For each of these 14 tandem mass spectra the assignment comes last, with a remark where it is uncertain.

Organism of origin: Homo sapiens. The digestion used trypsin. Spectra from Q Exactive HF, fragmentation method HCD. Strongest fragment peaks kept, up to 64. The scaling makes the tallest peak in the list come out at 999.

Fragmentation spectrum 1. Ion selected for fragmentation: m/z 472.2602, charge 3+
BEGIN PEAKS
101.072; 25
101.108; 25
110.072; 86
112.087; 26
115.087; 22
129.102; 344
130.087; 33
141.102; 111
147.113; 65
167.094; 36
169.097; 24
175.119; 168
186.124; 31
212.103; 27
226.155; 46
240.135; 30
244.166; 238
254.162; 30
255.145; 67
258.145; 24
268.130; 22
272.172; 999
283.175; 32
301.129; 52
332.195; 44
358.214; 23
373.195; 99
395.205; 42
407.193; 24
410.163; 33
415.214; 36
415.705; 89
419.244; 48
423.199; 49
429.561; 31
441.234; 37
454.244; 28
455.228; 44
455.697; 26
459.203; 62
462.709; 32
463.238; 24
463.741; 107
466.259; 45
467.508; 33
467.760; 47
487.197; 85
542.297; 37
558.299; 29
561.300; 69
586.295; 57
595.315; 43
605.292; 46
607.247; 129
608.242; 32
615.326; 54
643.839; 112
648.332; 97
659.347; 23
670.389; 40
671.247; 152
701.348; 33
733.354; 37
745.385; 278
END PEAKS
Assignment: KPTSAK(+57.02)PSSTTPR (very low, 35%); (+57.02)-KPTSAKPSSTTPR (very low, 20%); K(+57.02)PTSAKPSSTTPR (very low, 5%)
Localization is not certain.
Precursor neutral mass: 1413.759 Da
Peak assignments (first sequence): 101.108 -> a1, 112.087 -> immonium R-NH3, 175.119 -> y1, 226.155 -> b2, 254.162 -> y2-H2O, 255.145 -> y2-NH3, 272.172 -> y2, 283.175 -> int K(+57.02)P, 373.195 -> y7²⁺, 429.561 -> y12³⁺, 466.259 -> prec-H2O³⁺, 542.297 -> int PTSAK(+57.02), 561.300 -> y5, 595.315 -> y11²⁺, 643.839 -> y12²⁺, 648.332 -> y6, 670.389 -> b6, 745.385 -> y7

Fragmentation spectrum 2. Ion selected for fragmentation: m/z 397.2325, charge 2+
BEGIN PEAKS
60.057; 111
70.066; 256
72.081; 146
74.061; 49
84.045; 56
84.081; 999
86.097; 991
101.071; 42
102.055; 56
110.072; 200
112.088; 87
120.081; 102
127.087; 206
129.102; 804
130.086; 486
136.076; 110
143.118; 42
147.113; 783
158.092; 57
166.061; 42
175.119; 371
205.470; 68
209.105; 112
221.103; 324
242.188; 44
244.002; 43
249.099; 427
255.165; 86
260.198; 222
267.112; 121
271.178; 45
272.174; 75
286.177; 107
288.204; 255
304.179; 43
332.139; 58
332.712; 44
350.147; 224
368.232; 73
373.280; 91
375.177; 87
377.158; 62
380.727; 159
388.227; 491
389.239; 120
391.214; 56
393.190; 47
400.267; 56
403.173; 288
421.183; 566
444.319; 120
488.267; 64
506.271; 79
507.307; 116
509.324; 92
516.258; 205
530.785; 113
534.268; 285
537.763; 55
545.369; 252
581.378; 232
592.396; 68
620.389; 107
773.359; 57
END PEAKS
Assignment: (-18.01)-EHTALLK (low, 50%)
Precursor neutral mass: 792.450 Da
Peak assignments: 74.061 -> immonium T, 84.045 -> a1, 84.081 -> immonium K-NH3, 86.097 -> immonium L/I, 102.055 -> immonium E, 110.072 -> immonium H, 129.102 -> y1-H2O, 130.086 -> y1-NH3, 147.113 -> y1, 221.103 -> a2, 242.188 -> y2-H2O, 249.099 -> b2, 260.198 -> y2, 286.177 -> int TAL, 332.139 -> b3-H2O, 332.712 -> y6-H2O²⁺, 350.147 -> b3, 373.280 -> y3, 388.227 -> prec-H2O²⁺, 393.190 -> a4, 403.173 -> b4-H2O, 421.183 -> b4, 444.319 -> y4, 506.271 -> a5, 516.258 -> b5-H2O, 534.268 -> b5, 545.369 -> y5

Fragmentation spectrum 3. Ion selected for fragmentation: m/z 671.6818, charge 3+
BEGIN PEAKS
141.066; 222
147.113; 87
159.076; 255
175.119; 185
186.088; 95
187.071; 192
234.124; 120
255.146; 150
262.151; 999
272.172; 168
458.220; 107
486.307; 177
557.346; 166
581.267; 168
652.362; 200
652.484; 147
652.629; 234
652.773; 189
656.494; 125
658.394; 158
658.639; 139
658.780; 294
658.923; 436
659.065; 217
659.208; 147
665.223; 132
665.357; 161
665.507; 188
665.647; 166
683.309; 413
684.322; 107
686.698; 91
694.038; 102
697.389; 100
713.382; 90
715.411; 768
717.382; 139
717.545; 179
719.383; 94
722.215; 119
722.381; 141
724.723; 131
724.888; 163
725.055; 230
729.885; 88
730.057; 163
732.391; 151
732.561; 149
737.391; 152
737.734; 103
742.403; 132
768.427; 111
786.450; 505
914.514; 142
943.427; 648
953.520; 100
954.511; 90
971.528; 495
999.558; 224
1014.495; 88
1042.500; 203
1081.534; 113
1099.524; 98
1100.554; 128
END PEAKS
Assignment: KN(+0.98)GNGGPGPYVGQAGTATLPR (low, 55%); KNGN(+0.98)GGPGPYVGQAGTATLPR (low, 40%)
Localization is not certain.
Precursor neutral mass: 2012.024 Da
Peak assignments (first sequence): 175.119 -> y1, 255.146 -> y2-NH3, 272.172 -> y2, 486.307 -> y4, 557.346 -> y5, 658.394 -> y6, 683.309 -> b8, 697.389 -> y7-H2O, 715.411 -> y7, 768.427 -> y8-H2O, 786.450 -> y8, 914.514 -> y9, 943.427 -> b10, 953.520 -> y10-H2O, 954.511 -> y10-NH3, 971.528 -> y10, 1042.500 -> b11, 1099.524 -> b12

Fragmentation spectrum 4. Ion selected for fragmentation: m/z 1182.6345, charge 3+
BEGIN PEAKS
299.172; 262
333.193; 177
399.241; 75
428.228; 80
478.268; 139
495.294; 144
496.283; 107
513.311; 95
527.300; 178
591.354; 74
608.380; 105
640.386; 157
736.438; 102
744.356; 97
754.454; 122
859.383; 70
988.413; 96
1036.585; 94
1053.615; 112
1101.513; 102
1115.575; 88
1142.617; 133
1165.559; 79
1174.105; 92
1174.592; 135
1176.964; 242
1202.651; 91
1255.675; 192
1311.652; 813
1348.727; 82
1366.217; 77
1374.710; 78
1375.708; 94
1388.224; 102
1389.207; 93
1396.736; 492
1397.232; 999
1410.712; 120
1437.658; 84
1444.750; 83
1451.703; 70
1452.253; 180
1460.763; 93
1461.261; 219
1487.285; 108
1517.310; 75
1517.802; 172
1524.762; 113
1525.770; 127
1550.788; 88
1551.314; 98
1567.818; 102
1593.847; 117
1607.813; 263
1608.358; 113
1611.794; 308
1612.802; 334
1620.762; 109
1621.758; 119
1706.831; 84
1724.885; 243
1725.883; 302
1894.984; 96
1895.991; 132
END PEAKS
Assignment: QGLLTIQPGQPALPLQPLAQGMIPTELQQLWK + a potassium ion in place of a proton (+37.956 Da) (site open) (low, 40%)
Precursor neutral mass: 3544.882 Da
Peak assignments: 299.172 -> b3, 333.193 -> y2, 428.228 -> int QLW, 495.294 -> b5-H2O, 496.283 -> b5-NH3, 513.311 -> b5, 608.380 -> b6-H2O, 736.438 -> b7-H2O, 754.454 -> b7, 1036.585 -> b10, 1176.964 -> prec-NH3³⁺, 1255.675 -> y22²⁺, 1388.224 -> y25-NH3²⁺, 1396.736 -> y25²⁺, 1397.232 -> y25²⁺+i, 1452.253 -> y26-NH3²⁺, 1460.763 -> y26²⁺, 1461.261 -> y26²⁺+i, 1517.310 -> y27²⁺, 1517.802 -> y27²⁺+i, 1567.818 -> y28²⁺

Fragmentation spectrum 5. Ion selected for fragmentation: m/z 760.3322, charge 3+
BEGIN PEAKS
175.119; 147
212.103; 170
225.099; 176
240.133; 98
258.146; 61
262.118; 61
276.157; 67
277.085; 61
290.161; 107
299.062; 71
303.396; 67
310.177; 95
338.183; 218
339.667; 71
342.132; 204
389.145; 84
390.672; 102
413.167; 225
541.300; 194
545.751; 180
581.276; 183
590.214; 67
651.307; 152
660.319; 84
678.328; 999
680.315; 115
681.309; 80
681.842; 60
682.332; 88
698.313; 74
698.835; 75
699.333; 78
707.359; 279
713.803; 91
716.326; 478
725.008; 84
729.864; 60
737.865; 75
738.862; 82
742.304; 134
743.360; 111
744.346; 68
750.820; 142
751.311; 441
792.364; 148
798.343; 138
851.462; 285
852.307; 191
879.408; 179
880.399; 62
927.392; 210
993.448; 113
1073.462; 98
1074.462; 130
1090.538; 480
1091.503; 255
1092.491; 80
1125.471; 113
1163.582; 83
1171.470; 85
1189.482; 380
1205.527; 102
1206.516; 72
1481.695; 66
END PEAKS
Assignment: HSIPSEM(+15.99)EFDPNSNPPC(+71.04)YK (moderate, 75%)
Precursor neutral mass: 2277.975 Da
Peak assignments: 225.099 -> b2, 310.177 -> y2, 338.183 -> b3, 339.667 -> y5²⁺, 390.672 -> b7-H2O²⁺, 545.751 -> y9²⁺, 581.276 -> y4, 590.214 -> int PSEM(+15.99)E, 651.307 -> b6, 678.328 -> y5, 792.364 -> y6, 798.343 -> b7, 879.408 -> y7, 927.392 -> b8, 993.448 -> y8, 1073.462 -> y9-NH3, 1074.462 -> b9, 1171.470 -> b10-H2O, 1189.482 -> b10, 1205.527 -> y10

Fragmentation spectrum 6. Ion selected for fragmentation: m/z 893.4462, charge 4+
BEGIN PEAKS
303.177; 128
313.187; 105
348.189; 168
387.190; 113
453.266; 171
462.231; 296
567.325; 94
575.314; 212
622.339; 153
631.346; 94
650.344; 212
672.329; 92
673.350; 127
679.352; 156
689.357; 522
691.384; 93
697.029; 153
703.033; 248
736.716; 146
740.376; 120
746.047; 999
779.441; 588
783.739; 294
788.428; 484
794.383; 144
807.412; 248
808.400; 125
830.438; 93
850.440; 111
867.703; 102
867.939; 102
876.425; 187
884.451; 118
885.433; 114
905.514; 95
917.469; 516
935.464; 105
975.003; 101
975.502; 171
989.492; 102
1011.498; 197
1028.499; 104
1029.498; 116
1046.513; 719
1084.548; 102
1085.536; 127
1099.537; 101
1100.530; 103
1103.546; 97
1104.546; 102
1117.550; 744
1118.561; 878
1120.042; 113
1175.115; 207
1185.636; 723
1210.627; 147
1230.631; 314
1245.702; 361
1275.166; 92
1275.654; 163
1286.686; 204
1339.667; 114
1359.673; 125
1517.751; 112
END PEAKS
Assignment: unknown
Precursor neutral mass: 3569.756 Da

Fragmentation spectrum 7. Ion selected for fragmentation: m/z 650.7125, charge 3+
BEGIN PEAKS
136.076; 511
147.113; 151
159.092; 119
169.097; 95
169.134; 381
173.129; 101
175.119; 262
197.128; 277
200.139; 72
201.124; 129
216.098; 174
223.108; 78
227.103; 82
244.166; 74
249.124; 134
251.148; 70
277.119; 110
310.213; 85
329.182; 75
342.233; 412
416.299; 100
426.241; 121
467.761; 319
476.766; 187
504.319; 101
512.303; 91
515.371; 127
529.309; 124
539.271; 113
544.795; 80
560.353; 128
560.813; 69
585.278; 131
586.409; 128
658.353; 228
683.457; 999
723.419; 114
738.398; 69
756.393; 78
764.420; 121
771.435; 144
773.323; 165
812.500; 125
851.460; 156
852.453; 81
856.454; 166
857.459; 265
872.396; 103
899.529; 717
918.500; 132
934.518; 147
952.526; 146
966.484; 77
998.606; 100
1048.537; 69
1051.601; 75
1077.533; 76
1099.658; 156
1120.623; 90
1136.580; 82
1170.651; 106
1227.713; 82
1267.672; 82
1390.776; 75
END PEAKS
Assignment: PVLLHYQTVSEPAVIKR (very high, 99%)
Precursor error: +3.0 ppm; Share of listed intensity explained: 65%; Precursor neutral mass: 1949.116 Da; Peptide ends: one end was not made by the enzyme
Peak assignments: 136.076 -> immonium Y, 169.097 -> int PA, 169.134 -> a2, 173.129 -> int TV-CO, 175.119 -> y1, 197.128 -> b2, 200.139 -> y3-NH3²⁺, 201.124 -> int TV, 227.103 -> int EP, 310.213 -> b3, 329.182 -> int QTV, 342.233 -> y6²⁺, 416.299 -> y3, 426.241 -> b7²⁺, 467.761 -> b8-H2O²⁺, 476.766 -> b8²⁺, 515.371 -> y4, 560.353 -> b5, 560.813 -> b10-H2O²⁺, 586.409 -> y5, 683.457 -> y6, 723.419 -> b6, 764.420 -> y13²⁺, 812.500 -> y7, 899.529 -> y8, 934.518 -> b8-H2O, 952.526 -> b8, 998.606 -> y9, 1051.601 -> b9, 1099.658 -> y10, 1120.623 -> b10-H2O, 1227.713 -> y11, 1267.672 -> b11, 1390.776 -> y12

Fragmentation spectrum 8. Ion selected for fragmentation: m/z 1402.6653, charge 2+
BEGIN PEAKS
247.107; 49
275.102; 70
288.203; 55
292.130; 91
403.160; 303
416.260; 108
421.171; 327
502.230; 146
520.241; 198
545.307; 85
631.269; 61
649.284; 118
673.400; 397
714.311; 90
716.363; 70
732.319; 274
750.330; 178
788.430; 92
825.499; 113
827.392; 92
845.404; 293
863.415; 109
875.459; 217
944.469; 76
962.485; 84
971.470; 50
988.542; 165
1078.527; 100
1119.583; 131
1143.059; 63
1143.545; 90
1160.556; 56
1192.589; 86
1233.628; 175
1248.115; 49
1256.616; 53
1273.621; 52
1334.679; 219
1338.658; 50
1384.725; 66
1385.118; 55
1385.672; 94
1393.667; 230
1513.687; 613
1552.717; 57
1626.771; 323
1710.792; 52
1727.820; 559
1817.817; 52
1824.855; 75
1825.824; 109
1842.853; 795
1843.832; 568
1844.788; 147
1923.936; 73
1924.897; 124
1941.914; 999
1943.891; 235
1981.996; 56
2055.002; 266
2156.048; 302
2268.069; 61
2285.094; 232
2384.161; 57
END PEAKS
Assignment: EYQVETIVDTLC(+57.02)TN(+0.98)M(+15.99)LSDKEQLR isolated at M+2 (moderate, 70%); EYQVETIVDTLC(+57.02)TNM(+15.99)LSDKEQLR isolated at M+3 (very low, 20%)
Deamidation and a 13C precursor both add about 1 Da.
Precursor neutral mass: 2803.316 Da (M+2 peak)
Peak assignments (first sequence): 275.102 -> b2-H2O, 288.203 -> y2, 403.160 -> b3-H2O, 416.260 -> y3, 421.171 -> b3, 502.230 -> b4-H2O, 520.241 -> b4, 545.307 -> y4, 631.269 -> b5-H2O, 649.284 -> b5, 673.400 -> y5, 732.319 -> b6-H2O, 750.330 -> b6, 788.430 -> y6, 845.404 -> b7-H2O, 863.415 -> b7, 875.459 -> y7, 944.469 -> b8-H2O, 962.485 -> b8, 988.542 -> y8, 1160.556 -> b10-H2O, 1273.621 -> b11-H2O, 1552.717 -> b13

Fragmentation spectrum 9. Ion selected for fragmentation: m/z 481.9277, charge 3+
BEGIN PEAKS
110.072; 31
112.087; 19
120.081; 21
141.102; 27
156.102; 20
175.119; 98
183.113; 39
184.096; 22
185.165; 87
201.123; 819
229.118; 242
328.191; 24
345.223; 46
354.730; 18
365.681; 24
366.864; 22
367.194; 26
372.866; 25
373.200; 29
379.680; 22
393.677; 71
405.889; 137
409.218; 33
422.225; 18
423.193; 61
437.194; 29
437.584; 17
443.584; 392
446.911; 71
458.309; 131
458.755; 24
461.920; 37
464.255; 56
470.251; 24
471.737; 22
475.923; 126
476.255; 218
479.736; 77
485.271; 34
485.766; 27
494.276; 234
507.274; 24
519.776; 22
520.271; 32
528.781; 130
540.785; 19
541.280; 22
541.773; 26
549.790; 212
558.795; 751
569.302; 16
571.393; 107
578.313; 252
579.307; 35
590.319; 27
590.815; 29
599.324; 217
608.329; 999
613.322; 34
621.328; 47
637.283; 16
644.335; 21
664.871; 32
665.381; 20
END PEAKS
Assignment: no confident match
Precursor neutral mass: 1442.761 Da

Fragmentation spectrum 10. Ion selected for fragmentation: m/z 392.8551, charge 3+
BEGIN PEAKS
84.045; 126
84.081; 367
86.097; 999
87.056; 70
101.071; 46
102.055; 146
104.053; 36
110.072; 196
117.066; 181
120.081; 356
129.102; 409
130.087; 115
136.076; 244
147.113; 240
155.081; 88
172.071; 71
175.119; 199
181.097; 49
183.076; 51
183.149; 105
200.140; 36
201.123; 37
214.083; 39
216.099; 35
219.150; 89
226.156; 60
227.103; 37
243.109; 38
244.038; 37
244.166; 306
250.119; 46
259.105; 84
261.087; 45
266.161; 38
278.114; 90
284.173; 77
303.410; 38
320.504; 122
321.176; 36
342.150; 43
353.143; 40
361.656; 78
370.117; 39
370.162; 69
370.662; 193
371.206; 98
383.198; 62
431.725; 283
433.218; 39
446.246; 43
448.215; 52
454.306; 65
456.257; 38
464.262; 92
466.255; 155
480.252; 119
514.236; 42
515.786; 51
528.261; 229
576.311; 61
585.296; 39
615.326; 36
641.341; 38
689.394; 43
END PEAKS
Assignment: (+57.02)-SNYNLPM(+15.99)HK (moderate, 65%)
Precursor neutral mass: 1175.543 Da
Peak assignments: 84.081 -> immonium K-NH3, 86.097 -> immonium L/I, 87.056 -> immonium N, 104.053 -> immonium M, 110.072 -> immonium H, 117.066 -> a1, 129.102 -> y1-H2O, 130.087 -> y1-NH3, 136.076 -> immonium Y, 147.113 -> y1, 259.105 -> b2, 266.161 -> y2-H2O, 284.173 -> y2, 321.176 -> y5²⁺, 464.262 -> y4-CH4SO, 528.261 -> y4, 641.341 -> y5

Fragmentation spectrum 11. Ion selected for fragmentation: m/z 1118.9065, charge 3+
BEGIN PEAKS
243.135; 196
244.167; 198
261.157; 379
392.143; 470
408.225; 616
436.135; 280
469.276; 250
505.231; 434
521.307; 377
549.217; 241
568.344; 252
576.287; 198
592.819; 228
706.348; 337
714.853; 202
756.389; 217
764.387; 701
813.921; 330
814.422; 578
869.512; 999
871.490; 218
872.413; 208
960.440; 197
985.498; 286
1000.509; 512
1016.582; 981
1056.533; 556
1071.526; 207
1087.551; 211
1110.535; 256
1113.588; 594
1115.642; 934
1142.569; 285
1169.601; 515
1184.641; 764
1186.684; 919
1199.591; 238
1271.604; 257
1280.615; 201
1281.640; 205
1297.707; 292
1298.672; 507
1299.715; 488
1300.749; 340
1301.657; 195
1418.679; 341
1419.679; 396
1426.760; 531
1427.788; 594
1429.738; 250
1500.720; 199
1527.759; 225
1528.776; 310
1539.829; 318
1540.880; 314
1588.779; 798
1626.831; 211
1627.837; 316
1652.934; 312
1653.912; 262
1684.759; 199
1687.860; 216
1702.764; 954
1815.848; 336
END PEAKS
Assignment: KPPTFGDASVIALELLN(-17.03)SGYEFDEGSIIFNK (very low, 35%)
Precursor neutral mass: 3353.698 Da
Peak assignments: 261.157 -> y2, 392.143 -> int EFD, 408.225 -> y3, 521.307 -> y4, 576.287 -> y10-H2O²⁺, 592.819 -> b12²⁺, 814.422 -> b8, 1000.509 -> b10, 1113.588 -> b11, 1169.601 -> y10, 1184.641 -> b12, 1280.615 -> y11-H2O, 1297.707 -> b13, 1426.760 -> b14, 1500.720 -> y13-H2O, 1539.829 -> b15, 1652.934 -> b16, 1684.759 -> y15-H2O, 1702.764 -> y15, 1815.848 -> y16

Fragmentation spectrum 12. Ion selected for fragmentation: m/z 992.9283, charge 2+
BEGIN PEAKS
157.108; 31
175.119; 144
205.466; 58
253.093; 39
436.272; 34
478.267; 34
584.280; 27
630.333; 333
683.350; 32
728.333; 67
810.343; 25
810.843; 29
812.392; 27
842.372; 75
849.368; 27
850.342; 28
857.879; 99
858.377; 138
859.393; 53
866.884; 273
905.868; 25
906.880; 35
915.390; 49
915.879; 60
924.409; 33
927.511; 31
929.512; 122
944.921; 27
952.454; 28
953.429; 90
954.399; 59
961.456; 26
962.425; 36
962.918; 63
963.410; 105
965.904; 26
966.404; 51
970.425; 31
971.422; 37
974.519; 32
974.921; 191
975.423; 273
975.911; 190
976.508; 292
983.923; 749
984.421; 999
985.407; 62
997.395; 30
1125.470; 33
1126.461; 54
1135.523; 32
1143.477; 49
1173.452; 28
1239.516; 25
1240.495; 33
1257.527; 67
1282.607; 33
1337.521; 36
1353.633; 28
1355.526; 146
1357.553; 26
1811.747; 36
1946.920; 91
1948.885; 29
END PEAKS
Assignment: HDIAFVEFENDGQAGAAR plus a calcium ion in place of two protons (+37.947 Da), site not determined (high, 90%)
Precursor neutral mass: 1983.842 Da
Peak assignments: 157.108 -> y1-H2O, 175.119 -> y1, 253.093 -> b2, 584.280 -> b5, 630.333 -> y7, 683.350 -> b6, 728.333 -> y8-NH3, 810.343 -> y15²⁺, 810.843 -> y15²⁺+i, 842.372 -> y9-NH3, 850.342 -> b7, 857.879 -> y16-H2O²⁺, 858.377 -> y16-NH3²⁺, 859.393 -> y9, 866.884 -> y16²⁺, 905.868 -> b17²⁺, 915.390 -> y17-H2O²⁺, 915.879 -> y17-NH3²⁺, 924.409 -> y17²⁺, 970.425 -> y10-H2O, 971.422 -> y10-NH3, 983.923 -> prec-H2O²⁺, 984.421 -> prec-NH3²⁺, 997.395 -> b8, 1126.461 -> b9, 1135.523 -> y11, 1240.495 -> b10, 1337.521 -> b11-H2O, 1355.526 -> b11

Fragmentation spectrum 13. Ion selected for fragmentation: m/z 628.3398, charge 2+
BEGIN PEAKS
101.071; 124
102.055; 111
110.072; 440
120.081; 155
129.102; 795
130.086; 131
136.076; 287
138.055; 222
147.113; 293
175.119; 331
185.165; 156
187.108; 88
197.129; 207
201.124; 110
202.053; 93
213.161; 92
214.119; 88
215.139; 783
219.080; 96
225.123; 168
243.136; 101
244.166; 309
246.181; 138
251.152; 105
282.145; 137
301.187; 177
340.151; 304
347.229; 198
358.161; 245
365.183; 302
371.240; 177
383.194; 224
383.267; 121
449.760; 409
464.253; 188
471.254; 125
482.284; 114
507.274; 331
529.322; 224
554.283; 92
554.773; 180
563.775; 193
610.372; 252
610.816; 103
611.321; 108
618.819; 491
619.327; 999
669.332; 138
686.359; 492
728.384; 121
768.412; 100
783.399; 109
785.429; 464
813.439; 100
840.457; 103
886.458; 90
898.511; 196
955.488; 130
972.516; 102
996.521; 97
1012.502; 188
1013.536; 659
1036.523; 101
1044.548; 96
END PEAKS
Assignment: EIDLVNRD(+57.02)PK (moderate, 70%)
Precursor neutral mass: 1254.665 Da
Peak assignments: 102.055 -> a1, 129.102 -> y1-H2O, 130.086 -> y1-NH3, 147.113 -> y1, 185.165 -> int LV-CO, 213.161 -> int LV, 214.119 -> int VN, 215.139 -> a2, 225.123 -> b2-H2O, 243.136 -> b2, 244.166 -> y2, 340.151 -> b3-H2O, 358.161 -> b3, 449.760 -> y7²⁺, 507.274 -> y8²⁺, 619.327 -> prec-H2O²⁺, 669.332 -> y5-NH3, 686.359 -> y5, 785.429 -> y6, 840.457 -> b7, 898.511 -> y7, 996.521 -> y8-NH3, 1012.502 -> b8, 1013.536 -> y8

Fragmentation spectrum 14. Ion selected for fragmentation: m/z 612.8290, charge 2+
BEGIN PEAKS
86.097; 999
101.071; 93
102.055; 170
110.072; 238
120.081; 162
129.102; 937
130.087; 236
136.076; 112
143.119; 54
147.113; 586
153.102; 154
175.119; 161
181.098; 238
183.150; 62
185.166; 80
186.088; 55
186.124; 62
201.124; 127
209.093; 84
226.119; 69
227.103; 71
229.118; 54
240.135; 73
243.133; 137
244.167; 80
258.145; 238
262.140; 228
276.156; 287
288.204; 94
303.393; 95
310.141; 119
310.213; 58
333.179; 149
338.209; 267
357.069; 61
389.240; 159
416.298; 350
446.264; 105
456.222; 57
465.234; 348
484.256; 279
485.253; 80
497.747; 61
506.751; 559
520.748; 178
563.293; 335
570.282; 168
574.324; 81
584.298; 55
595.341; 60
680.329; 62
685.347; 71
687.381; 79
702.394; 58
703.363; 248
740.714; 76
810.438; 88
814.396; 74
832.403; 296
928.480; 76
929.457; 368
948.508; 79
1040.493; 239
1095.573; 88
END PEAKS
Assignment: VLT(-18.01)PEEQLADK (high, 90%)
Precursor error: +3.0 ppm; Share of listed intensity explained: 59%; Precursor neutral mass: 1223.643 Da
Peak assignments: 86.097 -> immonium L/I, 101.071 -> immonium Q, 102.055 -> immonium E, 129.102 -> y1-H2O, 130.087 -> y1-NH3, 147.113 -> y1, 153.102 -> int T(-18.01)P-CO, 181.098 -> int T(-18.01)P, 185.166 -> a2, 209.093 -> int PE-H2O, 227.103 -> int PE, 262.140 -> y2, 310.141 -> int T(-18.01)PE, 333.179 -> y3, 446.264 -> y4, 456.222 -> y8-H2O²⁺, 465.234 -> y8²⁺, 497.747 -> y9-H2O²⁺, 506.751 -> y9²⁺, 563.293 -> y10²⁺, 574.324 -> y5, 685.347 -> y6-H2O, 703.363 -> y6, 814.396 -> y7-H2O, 832.403 -> y7, 929.457 -> y8